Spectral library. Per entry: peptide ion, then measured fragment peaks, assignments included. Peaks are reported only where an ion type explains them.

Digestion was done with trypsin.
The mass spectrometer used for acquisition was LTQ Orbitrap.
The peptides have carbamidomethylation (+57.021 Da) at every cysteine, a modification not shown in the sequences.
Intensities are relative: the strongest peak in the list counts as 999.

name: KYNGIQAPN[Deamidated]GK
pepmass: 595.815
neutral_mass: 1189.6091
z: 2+
mzs: [129.103, 130.087, 136.077, 147.113, 186.124, 204.134, 270.109, 274.154, 319.164, 389.188, 398.207, 416.217, 487.254, 576.315, 586.795, 598.291, 615.317, 687.346, 704.368, 758.396, 775.400, 785.414, 899.469, 987.471, 1045.503, 1062.528]
intensities: [960, 169, 197, 229, 62, 639, 133, 110, 244, 78, 401, 999, 309, 153, 148, 135, 101, 129, 129, 125, 172, 170, 373, 114, 109, 292]
ann: ["y1-H2O", "y1-NH3", "imm Y", "y1", "y2-H2O", "y2", "internal PN[Deamidated]G", "b2-H2O", "y3", "b3-NH3", "y4-H2O", "y4", "y5", "b5", "parent-H2O 2+", "y6-NH3", "y6", "b6-NH3", "b6", "b7-NH3", "b7", "y8", "y9", "b9", "y10-NH3", "y10"]
Match probability: 99%

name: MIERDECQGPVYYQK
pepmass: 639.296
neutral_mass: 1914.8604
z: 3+
mzs: [129.101, 133.042, 136.075, 147.113, 217.137, 245.131, 257.163, 258.147, 275.170, 283.142, 360.195, 399.216, 438.240, 601.303, 645.301, 700.368, 774.341, 836.377, 854.429, 934.384, 1119.465, 1120.464]
intensities: [181, 92, 407, 196, 999, 101, 171, 293, 190, 310, 110, 107, 376, 500, 123, 149, 392, 183, 381, 340, 213, 270]
ann: ["y1-H2O", "imm C(cam)", "imm Y", "y1", "a2", "b2", "y2-H2O", "y2-NH3", "y2", "internal QGP", "internal PVY", "y6 2+", "y3", "y4", "b5", "y5", "b6", "y13 2+", "y7", "b7", "b9", "b9 M+1"]
Match probability: 99%

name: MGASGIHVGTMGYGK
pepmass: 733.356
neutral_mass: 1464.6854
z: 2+
mzs: [110.071, 129.102, 130.086, 136.076, 147.114, 186.123, 189.070, 204.135, 475.237, 639.319, 654.313, 713.324, 812.407, 949.443, 1119.562]
intensities: [879, 757, 415, 838, 420, 257, 456, 768, 276, 318, 428, 997, 572, 999, 417]
ann: ["imm H", "y1-H2O", "y1-NH3", "imm Y", "y1", "y2-H2O", "b2", "y2", "y9 2+", "y13 2+", "b7", "y7", "y8", "y9", "y11"]
Match probability: 99%